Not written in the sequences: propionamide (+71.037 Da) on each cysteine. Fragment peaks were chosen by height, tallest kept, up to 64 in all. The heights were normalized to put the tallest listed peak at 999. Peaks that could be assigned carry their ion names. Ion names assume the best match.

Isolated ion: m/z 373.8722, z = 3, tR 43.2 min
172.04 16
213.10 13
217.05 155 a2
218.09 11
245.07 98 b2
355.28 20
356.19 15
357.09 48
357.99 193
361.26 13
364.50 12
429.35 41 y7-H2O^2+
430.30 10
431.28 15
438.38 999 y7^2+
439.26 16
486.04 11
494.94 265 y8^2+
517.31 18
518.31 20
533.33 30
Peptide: MLPAYIFHK
Estimated confidence: 90%
Alternatives: -
PTMs: none | Molecular formula: C55H82N12O11S | Precursor mass error: +0.1 ppm | Backbone bonds with an ion: 2 of 8

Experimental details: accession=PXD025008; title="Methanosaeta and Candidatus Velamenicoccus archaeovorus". The sample: run type: fraction series; organism: Methanosaeta and Candidatus Velamenicoccus archaeovorus (enrichment culture); material: cells; medium: methanogenic medium with limonene as carbon source; extract: 10 000 S pellet (10kS cells); fraction: gel slice 04. Proteins were proteolysed with trypsin. The measurements used LTQ Orbitrap Velos as the mass spectrometer and CID for fragmentation. Fragment tolerance: 0.5 m/z.